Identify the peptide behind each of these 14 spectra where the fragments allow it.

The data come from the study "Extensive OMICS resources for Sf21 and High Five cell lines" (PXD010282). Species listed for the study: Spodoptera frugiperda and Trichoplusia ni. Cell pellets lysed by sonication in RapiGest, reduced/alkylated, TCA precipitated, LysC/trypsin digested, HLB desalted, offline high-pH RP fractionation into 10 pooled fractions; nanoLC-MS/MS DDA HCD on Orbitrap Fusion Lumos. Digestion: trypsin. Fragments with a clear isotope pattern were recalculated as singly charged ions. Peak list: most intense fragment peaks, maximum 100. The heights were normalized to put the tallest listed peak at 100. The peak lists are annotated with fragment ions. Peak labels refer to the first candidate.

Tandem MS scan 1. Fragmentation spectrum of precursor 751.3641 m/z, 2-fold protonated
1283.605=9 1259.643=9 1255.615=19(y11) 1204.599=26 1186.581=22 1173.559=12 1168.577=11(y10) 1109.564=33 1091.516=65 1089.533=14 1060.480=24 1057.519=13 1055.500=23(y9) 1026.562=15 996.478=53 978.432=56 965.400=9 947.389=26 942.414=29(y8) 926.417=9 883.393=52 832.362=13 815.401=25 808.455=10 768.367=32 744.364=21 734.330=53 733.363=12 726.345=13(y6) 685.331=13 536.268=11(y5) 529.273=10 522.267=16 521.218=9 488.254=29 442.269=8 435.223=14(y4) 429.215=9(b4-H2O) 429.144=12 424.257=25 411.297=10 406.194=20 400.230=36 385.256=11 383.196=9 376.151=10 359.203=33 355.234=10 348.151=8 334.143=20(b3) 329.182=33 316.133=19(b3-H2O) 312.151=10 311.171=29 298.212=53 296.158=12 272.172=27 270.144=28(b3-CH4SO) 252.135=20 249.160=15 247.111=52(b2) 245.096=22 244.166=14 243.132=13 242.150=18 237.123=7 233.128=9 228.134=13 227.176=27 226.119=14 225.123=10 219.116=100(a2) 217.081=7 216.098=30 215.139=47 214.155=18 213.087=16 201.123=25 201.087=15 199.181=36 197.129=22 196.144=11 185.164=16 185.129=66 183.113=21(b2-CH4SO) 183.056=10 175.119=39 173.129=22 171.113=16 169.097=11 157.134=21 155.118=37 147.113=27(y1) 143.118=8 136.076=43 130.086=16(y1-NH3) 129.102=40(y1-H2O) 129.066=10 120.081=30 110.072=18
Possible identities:
* M(ox)VSILSEW(kyn)TSSNK (prob. 75%)
Neutral mass: 1500.714 Da

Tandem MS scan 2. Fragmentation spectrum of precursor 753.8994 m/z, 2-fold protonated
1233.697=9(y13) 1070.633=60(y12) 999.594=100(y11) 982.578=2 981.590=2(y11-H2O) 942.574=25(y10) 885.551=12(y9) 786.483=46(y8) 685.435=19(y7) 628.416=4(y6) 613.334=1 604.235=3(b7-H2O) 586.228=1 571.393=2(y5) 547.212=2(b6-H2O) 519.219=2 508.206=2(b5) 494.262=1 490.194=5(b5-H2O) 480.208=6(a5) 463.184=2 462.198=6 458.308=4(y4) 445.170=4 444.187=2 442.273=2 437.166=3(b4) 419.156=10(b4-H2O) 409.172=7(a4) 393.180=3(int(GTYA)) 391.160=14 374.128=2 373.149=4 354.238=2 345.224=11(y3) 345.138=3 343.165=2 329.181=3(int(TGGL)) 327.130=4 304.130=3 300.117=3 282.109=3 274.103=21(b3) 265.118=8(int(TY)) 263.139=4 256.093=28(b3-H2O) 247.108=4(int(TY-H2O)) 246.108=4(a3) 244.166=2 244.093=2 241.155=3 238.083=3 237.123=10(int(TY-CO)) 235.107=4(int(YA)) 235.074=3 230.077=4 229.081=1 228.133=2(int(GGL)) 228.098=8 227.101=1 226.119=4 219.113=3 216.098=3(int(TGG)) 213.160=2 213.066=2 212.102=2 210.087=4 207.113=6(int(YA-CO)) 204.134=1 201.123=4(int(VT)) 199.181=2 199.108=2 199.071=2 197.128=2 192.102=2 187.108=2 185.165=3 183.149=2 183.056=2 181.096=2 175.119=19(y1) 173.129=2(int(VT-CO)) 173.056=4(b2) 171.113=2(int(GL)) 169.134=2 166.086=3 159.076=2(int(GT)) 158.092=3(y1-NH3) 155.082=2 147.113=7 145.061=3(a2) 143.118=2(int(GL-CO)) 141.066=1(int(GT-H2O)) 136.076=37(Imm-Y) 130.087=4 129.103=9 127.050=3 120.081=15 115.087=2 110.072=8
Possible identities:
* N(deam)GTYAGGVTGGLIGLR (prob. 99%)
Theoretical neutral mass: 1505.7838 Da; Backbone bonds with an ion: 13 of 15; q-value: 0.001; Neutral mass: 1505.784 Da

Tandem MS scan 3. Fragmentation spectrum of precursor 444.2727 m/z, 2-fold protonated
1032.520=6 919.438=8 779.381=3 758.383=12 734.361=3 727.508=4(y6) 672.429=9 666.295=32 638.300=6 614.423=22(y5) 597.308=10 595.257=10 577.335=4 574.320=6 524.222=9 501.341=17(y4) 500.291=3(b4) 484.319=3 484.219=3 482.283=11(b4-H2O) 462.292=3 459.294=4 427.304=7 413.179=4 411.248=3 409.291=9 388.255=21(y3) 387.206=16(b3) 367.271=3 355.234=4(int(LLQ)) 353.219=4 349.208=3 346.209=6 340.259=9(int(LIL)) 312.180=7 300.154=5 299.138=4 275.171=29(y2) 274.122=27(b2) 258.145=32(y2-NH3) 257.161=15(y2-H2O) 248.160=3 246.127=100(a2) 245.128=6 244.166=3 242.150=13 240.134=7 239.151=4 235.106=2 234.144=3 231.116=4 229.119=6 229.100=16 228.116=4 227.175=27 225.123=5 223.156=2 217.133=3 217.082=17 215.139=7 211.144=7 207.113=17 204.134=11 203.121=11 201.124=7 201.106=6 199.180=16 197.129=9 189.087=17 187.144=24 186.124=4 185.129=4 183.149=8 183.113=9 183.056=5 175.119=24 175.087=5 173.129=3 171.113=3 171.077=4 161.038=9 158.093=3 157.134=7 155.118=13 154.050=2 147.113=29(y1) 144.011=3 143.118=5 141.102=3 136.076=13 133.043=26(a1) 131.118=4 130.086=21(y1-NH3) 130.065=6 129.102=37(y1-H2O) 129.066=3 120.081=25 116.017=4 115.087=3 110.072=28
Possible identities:
* C(cam)LILLQK (prob. 99%)
Theoretical neutral mass: 886.5310 Da; Backbone bonds with an ion: 6 of 6; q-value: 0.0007; Neutral mass: 886.531 Da

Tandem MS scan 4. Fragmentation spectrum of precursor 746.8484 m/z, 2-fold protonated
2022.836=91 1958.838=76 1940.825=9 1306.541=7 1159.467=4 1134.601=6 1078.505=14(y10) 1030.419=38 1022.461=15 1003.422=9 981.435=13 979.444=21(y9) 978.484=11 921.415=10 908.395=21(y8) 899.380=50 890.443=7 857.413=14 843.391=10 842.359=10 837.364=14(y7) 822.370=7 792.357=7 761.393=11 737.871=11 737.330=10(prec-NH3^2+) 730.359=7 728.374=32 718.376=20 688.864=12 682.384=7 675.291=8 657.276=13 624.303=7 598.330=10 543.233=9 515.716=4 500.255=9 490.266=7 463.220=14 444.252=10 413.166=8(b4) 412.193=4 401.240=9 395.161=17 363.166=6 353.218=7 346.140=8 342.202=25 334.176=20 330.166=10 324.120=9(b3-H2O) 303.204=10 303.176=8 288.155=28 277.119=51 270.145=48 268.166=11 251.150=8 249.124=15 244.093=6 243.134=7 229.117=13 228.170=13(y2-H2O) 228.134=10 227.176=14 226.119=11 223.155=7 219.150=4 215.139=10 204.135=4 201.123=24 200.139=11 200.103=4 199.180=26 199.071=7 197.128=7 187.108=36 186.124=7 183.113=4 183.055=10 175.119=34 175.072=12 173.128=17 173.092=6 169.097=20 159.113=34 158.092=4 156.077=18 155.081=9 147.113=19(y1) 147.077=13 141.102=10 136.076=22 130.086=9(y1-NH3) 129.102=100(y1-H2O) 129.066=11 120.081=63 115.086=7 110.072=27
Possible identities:
* EDPAVAAMSDEEVK via the M+2 peak (prob. 70%)
Neutral mass: 1491.682 Da (M+2 peak)

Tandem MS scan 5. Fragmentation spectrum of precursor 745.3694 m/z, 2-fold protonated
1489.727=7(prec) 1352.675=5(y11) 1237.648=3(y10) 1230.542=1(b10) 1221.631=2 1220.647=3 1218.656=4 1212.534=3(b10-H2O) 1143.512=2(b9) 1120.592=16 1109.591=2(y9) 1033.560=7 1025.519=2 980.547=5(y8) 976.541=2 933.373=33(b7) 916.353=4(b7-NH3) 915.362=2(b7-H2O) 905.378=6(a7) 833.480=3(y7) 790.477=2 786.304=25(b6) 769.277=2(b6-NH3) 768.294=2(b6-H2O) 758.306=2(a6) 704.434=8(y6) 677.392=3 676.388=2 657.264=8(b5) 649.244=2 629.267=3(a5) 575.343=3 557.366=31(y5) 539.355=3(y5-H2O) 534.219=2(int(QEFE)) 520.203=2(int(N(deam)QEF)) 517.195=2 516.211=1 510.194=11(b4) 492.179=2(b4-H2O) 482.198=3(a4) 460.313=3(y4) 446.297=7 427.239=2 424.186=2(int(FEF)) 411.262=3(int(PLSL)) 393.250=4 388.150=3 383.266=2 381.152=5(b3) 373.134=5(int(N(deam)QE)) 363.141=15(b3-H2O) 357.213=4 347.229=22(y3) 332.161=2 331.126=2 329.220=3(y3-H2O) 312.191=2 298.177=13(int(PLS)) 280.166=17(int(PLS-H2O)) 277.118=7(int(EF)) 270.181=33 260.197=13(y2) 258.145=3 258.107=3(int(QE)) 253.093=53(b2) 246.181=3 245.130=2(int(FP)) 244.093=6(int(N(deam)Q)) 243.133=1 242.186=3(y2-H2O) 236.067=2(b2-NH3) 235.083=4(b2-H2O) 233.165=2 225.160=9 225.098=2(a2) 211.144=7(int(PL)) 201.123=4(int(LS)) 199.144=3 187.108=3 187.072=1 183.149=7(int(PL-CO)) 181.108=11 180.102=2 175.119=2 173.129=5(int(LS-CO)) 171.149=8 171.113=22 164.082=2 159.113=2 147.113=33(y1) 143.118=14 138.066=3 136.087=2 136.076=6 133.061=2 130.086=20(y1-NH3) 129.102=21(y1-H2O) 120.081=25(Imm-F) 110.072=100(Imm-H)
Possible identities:
* HN(deam)QEFEFPLSLK (prob. 99%)
Theoretical neutral mass: 1488.7249 Da; Backbone bonds with an ion: 11 of 11; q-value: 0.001; Neutral mass: 1488.724 Da

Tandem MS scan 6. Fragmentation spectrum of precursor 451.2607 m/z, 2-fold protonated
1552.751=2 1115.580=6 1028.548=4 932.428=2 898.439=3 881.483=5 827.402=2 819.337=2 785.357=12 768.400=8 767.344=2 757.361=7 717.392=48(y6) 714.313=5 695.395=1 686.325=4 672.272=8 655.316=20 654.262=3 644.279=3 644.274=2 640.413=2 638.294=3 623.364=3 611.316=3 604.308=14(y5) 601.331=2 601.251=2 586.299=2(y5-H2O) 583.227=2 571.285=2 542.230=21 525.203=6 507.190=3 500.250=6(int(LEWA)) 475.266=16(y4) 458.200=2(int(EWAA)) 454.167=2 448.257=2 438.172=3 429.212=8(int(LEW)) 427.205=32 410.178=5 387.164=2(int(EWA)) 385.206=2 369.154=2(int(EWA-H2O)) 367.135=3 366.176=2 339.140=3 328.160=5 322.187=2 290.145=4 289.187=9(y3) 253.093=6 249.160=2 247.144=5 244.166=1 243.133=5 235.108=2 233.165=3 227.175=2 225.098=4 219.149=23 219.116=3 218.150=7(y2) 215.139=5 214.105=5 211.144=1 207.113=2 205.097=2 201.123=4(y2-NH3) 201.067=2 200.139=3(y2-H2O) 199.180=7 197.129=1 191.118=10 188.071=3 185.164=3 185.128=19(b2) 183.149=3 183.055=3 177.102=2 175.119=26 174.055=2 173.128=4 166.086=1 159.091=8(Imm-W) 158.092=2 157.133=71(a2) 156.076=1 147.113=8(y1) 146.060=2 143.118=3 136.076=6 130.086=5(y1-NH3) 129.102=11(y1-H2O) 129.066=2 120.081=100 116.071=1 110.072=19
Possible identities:
* AILEWAAK (prob. 99%)
Theoretical neutral mass: 900.5069 Da; Backbone bonds with an ion: 6 of 7; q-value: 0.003; Neutral mass: 900.507 Da

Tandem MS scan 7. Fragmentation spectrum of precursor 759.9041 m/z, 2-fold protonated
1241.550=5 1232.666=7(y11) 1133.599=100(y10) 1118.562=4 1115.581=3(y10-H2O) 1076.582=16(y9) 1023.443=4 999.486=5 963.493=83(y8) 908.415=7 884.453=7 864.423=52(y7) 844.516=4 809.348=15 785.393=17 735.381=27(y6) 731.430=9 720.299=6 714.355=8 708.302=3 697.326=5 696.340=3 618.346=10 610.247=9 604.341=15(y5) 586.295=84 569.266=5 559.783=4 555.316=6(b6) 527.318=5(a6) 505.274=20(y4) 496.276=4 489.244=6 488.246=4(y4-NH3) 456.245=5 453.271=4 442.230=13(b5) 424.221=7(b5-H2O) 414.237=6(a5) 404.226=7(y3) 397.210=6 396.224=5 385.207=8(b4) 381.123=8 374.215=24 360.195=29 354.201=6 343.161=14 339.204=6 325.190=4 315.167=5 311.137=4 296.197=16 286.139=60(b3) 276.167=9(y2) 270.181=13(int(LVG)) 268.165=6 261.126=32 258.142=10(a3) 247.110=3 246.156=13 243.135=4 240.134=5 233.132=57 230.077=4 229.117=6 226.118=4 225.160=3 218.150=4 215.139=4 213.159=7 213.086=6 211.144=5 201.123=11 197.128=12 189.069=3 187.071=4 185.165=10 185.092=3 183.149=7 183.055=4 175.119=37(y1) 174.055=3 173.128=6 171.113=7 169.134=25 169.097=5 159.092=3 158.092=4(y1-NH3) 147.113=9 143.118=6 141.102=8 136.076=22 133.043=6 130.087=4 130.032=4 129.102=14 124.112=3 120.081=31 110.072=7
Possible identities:
* GDLVGIVEMVTQTR via the M+1 peak (prob. 99%)
Theoretical neutral mass: 1516.7919 Da; Backbone bonds with an ion: 11 of 13; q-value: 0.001; Neutral mass: 1517.794 Da (M+1 peak)

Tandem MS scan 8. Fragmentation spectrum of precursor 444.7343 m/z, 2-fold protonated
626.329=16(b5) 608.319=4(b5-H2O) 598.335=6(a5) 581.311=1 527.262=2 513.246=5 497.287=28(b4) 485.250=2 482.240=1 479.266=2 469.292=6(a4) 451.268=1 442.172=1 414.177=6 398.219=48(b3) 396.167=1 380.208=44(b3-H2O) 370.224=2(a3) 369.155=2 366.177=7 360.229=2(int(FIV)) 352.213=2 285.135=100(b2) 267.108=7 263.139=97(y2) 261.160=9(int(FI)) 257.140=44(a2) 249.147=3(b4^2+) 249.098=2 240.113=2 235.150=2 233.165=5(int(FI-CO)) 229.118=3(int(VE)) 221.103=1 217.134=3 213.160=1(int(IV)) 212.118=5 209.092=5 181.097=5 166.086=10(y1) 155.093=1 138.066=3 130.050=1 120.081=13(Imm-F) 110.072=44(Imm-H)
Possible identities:
* HFIVEPF (prob. 95%)
Theoretical neutral mass: 887.4541 Da; Backbone bonds with an ion: 5 of 6; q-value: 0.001; Neutral mass: 887.454 Da

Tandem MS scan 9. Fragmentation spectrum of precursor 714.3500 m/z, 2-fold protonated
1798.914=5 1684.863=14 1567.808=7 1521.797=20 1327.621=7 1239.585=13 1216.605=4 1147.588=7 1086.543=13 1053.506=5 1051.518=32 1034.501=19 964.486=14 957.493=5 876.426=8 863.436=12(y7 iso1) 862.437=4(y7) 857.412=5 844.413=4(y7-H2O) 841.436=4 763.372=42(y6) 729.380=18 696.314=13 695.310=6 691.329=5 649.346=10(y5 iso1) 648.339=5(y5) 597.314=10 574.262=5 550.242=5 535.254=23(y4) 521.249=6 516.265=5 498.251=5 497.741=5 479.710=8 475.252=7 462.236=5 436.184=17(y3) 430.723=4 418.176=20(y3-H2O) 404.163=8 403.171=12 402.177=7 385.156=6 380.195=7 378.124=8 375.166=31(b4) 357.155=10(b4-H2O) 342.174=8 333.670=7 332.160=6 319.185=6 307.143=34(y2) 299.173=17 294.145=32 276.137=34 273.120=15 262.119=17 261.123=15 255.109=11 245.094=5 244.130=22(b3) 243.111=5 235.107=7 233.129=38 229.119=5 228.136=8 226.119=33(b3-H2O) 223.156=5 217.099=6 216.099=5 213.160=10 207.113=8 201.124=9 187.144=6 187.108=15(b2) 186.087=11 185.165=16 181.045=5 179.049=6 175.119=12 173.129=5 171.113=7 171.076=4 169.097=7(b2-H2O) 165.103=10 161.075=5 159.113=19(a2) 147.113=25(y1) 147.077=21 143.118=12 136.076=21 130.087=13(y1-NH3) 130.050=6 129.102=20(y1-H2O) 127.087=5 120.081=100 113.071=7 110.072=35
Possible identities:
* VSGMSTVDIVEC(cam)K via the M+3 peak (prob. 99%)
Theoretical neutral mass: 1423.6687 Da; Backbone bonds with an ion: 10 of 12; Neutral mass: 1426.685 Da (M+3 peak)

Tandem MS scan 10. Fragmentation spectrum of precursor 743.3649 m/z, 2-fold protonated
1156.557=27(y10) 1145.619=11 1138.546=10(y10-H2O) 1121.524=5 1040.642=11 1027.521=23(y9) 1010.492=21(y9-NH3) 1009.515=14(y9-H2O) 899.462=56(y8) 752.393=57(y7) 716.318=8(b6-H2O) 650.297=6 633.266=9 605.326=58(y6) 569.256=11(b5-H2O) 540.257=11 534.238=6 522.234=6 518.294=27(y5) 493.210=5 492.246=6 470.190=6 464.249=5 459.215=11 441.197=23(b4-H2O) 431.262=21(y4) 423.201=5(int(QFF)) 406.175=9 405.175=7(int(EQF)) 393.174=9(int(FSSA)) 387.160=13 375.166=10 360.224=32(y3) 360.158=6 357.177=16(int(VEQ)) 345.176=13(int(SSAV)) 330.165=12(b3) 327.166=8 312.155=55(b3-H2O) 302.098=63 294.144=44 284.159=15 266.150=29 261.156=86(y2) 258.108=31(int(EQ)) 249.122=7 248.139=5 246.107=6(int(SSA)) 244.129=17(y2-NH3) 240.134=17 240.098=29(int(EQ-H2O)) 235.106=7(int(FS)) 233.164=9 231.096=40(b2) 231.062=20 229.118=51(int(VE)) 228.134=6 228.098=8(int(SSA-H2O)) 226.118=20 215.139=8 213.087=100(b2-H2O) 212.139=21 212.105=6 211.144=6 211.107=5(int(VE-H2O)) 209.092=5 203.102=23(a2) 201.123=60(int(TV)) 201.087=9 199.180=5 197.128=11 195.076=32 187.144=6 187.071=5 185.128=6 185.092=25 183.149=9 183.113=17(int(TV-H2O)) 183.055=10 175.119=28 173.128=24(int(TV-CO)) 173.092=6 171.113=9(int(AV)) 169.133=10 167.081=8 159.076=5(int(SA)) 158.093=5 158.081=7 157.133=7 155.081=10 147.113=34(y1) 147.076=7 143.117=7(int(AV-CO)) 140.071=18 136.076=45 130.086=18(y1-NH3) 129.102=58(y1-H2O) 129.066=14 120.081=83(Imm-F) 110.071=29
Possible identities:
* ETVEQFFSSAVNK (prob. 99%)
Theoretical neutral mass: 1484.7147 Da; Backbone bonds with an ion: 11 of 12; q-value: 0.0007; Neutral mass: 1484.715 Da

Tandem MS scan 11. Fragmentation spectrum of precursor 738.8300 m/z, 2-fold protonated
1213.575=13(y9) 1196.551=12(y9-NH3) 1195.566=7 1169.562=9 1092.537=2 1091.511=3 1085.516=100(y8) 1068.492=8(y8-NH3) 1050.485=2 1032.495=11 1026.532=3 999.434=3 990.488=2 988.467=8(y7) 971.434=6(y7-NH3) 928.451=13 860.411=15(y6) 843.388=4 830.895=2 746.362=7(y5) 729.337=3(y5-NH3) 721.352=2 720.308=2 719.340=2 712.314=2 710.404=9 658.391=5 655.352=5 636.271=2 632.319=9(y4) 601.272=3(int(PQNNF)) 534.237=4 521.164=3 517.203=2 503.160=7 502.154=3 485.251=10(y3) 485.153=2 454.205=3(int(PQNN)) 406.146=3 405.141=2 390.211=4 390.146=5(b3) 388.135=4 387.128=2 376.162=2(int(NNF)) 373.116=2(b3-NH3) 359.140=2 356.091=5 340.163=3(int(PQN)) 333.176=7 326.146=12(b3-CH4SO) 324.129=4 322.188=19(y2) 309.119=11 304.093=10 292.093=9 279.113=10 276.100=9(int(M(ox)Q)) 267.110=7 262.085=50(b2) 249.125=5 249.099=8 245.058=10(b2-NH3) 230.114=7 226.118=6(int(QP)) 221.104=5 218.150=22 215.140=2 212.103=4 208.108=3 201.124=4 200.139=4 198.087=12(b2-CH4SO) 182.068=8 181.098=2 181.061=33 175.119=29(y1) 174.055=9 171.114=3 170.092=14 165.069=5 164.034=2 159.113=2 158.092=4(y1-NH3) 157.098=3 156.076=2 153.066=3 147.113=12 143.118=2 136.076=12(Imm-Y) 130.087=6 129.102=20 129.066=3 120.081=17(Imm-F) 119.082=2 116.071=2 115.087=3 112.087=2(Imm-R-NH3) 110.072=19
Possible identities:
* NM(ox)QPQNNFYFR via the M+2 peak (prob. 99%)
Theoretical neutral mass: 1473.6459 Da; Backbone bonds with an ion: 9 of 10; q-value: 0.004; Neutral mass: 1475.645 Da (M+2 peak)

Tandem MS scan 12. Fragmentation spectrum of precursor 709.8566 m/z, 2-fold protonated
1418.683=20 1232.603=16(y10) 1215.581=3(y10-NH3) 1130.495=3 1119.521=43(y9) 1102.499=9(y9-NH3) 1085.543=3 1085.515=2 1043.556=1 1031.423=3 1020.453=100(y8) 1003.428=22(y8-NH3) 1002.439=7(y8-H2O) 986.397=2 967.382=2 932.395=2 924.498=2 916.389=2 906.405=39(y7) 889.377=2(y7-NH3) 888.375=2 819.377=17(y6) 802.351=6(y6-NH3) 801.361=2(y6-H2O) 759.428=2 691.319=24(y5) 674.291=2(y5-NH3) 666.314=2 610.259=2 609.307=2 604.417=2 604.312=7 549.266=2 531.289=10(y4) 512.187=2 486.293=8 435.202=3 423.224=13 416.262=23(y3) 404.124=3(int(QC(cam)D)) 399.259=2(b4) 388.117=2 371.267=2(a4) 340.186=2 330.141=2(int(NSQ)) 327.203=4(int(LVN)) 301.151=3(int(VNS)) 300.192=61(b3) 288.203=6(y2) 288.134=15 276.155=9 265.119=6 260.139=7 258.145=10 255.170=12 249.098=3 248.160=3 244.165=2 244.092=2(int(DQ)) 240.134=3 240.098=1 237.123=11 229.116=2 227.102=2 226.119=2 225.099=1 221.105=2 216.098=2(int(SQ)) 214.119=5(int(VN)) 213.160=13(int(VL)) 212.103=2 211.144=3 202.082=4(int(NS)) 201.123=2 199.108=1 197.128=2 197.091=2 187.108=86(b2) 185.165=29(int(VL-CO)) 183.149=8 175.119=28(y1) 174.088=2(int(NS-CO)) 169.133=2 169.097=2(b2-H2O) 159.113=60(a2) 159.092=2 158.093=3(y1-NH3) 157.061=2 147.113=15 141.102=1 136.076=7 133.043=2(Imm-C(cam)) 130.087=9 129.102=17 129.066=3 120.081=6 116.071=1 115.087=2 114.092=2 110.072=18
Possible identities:
* SVLVNSQC(cam)DQIR (prob. 99%)
Theoretical neutral mass: 1417.6984 Da; Backbone bonds with an ion: 10 of 11; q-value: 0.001; Neutral mass: 1417.699 Da

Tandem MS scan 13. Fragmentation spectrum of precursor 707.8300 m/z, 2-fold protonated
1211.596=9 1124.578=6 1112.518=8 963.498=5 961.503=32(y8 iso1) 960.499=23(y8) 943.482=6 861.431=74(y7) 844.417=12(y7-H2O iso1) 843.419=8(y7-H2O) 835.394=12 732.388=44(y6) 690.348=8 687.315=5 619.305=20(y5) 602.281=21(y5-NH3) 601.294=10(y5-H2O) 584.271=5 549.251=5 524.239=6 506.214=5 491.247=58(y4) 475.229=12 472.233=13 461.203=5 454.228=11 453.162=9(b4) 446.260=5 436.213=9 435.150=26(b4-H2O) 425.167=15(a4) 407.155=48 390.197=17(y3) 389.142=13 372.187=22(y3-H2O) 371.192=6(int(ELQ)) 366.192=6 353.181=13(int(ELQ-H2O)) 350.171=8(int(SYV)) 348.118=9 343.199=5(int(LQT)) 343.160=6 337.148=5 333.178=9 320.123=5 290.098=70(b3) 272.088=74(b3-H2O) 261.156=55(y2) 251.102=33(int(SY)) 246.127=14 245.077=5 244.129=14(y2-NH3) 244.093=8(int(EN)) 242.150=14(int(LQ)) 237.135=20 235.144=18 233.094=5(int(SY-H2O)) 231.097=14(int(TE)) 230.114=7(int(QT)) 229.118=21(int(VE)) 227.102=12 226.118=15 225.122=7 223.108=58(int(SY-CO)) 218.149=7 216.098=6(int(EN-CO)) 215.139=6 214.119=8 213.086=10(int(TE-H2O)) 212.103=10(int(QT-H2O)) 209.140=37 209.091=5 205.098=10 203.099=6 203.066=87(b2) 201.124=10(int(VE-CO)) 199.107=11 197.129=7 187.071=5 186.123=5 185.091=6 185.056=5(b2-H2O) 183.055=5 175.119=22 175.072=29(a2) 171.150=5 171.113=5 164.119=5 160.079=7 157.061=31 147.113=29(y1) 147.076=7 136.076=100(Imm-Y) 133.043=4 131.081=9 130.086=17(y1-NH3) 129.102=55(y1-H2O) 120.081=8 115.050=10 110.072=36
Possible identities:
* SDSYVELQTENK via the M+2 peak (prob. 90%)
Theoretical neutral mass: 1411.6467 Da; Backbone bonds with an ion: 10 of 11; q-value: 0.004; Neutral mass: 1413.645 Da (M+2 peak)

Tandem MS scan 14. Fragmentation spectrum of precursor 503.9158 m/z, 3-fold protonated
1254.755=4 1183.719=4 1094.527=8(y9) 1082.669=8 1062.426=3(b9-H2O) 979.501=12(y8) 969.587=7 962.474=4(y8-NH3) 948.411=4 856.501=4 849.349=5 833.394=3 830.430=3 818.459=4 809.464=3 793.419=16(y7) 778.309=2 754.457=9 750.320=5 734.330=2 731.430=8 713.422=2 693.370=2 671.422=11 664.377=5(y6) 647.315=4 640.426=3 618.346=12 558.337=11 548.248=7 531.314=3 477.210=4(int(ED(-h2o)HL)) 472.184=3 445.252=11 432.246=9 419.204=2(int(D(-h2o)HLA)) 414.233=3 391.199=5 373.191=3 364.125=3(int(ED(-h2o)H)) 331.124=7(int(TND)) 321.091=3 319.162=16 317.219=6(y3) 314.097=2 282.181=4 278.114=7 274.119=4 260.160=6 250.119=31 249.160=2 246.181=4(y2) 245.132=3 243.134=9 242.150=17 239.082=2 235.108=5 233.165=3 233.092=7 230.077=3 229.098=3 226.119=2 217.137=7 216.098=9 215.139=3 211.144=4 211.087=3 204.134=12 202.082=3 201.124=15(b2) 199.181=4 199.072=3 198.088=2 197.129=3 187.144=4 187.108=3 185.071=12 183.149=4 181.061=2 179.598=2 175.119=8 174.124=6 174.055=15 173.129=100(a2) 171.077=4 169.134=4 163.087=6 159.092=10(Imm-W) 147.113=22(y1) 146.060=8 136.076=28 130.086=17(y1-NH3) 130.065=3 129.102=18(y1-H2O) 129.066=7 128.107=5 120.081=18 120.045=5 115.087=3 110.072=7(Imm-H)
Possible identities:
* SLTNDWED(-h2o)HLAVK (prob. 85%)
Theoretical neutral mass: 1508.7260 Da; Backbone bonds with an ion: 8 of 12; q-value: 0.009; Neutral mass: 1508.726 Da